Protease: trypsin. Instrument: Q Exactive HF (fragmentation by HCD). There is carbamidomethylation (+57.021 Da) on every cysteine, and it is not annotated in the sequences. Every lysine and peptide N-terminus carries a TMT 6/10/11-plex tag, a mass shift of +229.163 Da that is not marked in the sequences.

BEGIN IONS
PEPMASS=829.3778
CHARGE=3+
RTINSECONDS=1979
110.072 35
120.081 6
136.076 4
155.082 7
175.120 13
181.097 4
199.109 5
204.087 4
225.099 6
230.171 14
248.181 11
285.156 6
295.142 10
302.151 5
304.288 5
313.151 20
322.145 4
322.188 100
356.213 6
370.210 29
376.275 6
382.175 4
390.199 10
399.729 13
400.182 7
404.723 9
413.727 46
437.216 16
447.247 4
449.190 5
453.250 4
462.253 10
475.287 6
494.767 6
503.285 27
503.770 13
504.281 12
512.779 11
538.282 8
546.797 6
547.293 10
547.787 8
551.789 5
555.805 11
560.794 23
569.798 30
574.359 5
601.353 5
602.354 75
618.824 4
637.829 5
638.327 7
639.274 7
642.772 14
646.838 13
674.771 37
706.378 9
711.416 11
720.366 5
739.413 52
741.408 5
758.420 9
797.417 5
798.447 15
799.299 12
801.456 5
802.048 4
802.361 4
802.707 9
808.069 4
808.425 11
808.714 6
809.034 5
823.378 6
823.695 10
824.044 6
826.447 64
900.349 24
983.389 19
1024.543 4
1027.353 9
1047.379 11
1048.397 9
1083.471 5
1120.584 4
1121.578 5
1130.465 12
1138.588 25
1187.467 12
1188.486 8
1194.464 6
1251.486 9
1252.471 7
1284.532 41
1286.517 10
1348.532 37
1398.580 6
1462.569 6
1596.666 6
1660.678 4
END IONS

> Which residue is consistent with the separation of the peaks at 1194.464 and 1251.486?
Gap: 57.022 | Match: glycine (G) | Residue mass: 57.021

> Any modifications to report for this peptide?
Yes, namely oxidation on M12.

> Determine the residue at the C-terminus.
That is arginine (R).

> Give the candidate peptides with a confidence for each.
- CIVHSPTNPGFM[Oxidation]TCSDDFR: 0.99

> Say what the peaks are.
ion	m/z
y1	175.120
y2	322.188
y3	437.216
y5	639.274
y6	799.299
y7	900.349
y8	1047.379
y9	1194.464
y10	1251.486
y11	1348.532
y11 2+	674.771
y12	1462.569
y14	1660.678
b1	390.199
b2	503.285
b3	602.354
b4	739.413
b4 2+	370.210
b5	826.447
b5 2+	413.727
b6 2+	462.253
b7	1024.543
b7 2+	512.779
b8	1138.588
b8 2+	569.798
b10 2+	646.838
b11 2+	720.366
y8-CH4SO	983.389
y9-CH4SO	1130.465
y11-CH4SO	1284.532
y11-CH4SO 2+	642.772
y12-CH4SO	1398.580
b5-H2O	808.425
b5-H2O 2+	404.723
b6-H2O 2+	453.250
b7-H2O 2+	503.770
b8-H2O	1120.584
b8-NH3	1121.578
b8-H2O 2+	560.794
b10-H2O 2+	637.829
b10-NH3 2+	638.327
a2	475.287
a3	574.359
a4	711.416
a5	798.447
prec-H2O 3+	823.378
prec-NH3 3+	823.695
int(PG)	155.082
int(PT-H2O)	181.097
int(PT)	199.109
int(HS)	225.099
int(PTN-H2O)	295.142
int(PGF)	302.151
int(PTN)	313.151
int(SPTN)	400.182
Imm-H	110.072
Imm-F	120.081
cleaved tag	230.171

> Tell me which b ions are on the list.
b1, b2, b3, b4, b5, b6, b7, b8, b10 and b11.

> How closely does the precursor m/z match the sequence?
Compared with the calculated m/z (829.3749), the error amounts to +3.5 ppm.